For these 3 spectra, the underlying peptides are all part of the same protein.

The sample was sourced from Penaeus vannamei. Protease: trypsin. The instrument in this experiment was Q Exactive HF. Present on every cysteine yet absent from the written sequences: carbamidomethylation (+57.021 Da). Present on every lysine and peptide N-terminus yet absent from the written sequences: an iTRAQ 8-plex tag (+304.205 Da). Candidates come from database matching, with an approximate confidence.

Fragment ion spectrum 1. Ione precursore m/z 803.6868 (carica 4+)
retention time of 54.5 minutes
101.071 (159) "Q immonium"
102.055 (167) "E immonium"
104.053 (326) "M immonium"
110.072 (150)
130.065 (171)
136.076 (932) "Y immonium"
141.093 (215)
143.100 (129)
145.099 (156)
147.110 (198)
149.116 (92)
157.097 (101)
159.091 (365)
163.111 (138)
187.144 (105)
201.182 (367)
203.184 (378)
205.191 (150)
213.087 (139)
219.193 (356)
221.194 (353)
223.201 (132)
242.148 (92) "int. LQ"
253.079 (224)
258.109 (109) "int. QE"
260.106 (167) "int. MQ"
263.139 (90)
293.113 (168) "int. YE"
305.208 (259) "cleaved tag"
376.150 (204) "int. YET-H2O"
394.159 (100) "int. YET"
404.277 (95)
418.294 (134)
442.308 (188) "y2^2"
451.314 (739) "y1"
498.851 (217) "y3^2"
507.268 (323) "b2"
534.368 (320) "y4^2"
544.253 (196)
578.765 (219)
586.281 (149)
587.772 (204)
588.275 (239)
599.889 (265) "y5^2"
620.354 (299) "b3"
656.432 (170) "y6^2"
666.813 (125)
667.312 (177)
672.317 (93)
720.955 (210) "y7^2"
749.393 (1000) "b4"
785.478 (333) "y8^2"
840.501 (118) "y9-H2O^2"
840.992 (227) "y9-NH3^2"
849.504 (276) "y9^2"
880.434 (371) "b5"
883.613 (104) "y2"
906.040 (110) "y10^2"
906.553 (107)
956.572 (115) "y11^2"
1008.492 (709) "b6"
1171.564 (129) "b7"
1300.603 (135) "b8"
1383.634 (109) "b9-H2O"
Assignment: SDLEMQYETLQEELMALKK (99%)

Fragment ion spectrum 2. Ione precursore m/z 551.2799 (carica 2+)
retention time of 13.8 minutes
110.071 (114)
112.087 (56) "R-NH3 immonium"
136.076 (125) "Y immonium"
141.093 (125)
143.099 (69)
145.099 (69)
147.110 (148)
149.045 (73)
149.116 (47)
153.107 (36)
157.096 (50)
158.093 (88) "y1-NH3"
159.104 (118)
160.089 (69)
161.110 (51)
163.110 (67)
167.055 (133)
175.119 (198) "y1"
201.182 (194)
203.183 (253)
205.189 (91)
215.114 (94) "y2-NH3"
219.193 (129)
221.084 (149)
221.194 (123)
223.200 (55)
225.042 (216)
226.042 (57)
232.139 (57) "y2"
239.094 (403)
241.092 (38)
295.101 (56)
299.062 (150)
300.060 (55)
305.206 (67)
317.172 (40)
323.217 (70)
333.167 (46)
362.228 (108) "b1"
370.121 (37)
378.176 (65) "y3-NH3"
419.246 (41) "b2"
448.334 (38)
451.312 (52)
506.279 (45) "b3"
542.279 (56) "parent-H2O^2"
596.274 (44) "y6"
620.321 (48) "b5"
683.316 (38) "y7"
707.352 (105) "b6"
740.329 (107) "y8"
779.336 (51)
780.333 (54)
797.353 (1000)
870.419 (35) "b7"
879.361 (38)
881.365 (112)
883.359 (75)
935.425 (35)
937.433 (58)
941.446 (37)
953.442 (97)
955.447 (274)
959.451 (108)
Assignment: GGSGGSYGR (99%)

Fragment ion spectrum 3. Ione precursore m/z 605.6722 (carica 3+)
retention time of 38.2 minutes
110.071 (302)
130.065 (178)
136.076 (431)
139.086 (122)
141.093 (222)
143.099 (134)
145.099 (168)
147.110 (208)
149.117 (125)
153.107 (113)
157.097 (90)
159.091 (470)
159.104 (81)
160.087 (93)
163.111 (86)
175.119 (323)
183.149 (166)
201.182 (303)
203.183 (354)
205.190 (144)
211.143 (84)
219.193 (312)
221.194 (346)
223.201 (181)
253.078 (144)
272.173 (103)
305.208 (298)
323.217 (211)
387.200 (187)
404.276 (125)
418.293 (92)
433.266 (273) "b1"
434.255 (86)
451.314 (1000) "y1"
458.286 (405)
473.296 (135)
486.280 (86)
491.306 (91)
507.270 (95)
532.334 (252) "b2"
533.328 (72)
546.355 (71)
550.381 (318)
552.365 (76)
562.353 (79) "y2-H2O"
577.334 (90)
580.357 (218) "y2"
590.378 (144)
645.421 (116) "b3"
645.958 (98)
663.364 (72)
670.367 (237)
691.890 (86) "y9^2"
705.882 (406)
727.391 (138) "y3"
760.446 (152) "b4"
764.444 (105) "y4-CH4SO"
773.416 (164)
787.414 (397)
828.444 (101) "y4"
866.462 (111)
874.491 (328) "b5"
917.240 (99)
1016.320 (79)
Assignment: QVLDNLTM(ox)EK (99%)

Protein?
Keratin, type I cytoskeletal 9 (KRT9, P35527, Homo sapiens).

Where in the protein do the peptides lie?
QVLDNLTMEK (262-271), SDLEMQYETLQEELMALKK (272-290), GGSGGSYGR (479-487).

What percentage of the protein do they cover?
Covered residues: 38/623 (6%).